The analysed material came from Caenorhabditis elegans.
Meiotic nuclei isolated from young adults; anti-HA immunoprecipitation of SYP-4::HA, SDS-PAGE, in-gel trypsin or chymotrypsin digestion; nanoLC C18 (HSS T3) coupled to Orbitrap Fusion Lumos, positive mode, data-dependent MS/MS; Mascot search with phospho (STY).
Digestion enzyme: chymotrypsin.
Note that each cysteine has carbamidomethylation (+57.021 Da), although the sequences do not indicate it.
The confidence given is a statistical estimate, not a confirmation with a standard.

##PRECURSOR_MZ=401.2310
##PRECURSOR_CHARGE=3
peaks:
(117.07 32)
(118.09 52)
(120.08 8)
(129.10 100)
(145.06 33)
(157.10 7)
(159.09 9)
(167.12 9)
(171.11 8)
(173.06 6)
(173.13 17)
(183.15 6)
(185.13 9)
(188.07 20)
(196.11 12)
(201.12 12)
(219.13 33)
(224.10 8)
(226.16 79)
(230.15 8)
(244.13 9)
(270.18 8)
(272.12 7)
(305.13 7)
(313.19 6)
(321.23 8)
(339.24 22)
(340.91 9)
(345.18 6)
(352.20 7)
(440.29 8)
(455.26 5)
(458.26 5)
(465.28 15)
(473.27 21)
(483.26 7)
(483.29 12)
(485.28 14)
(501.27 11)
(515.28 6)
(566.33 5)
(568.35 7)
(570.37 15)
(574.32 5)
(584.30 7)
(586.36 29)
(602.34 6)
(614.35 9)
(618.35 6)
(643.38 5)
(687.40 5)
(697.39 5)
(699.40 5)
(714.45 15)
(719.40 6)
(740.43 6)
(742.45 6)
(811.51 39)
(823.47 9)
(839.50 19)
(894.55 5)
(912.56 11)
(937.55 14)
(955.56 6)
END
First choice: GSPKITKDGVTV, 90%
Modifications: none | Backbone bonds with an ion: 5 of 11 | Protein: Chaperonin homolog Hsp-60, mitochondrial (hsp-60, P50140) | Position in protein: 60-71 | Taxon: Caenorhabditis elegans | Precursor neutral mass: 1200.671 Da | Stretches of unproven order: G1-S2, P3-I5, K7-V10
Assignments: {"118.09": "y1", "145.06": "b2", "219.13": "y2", "117.07": "a2", "339.24": "internal-PKI", "465.28": "b5-H2O", "483.29": "b5", "201.12": "y2-H2O", "224.10": "b3-H2O", "440.29": "internal-PKIT", "352.20": "b4-H2O", "272.12": "internal-DGV", "719.40": "y7", "313.19": "internal-SPK", "618.35": "y6", "345.18": "internal-TKD", "458.26": "internal-ITKD", "566.33": "b6-H2O"}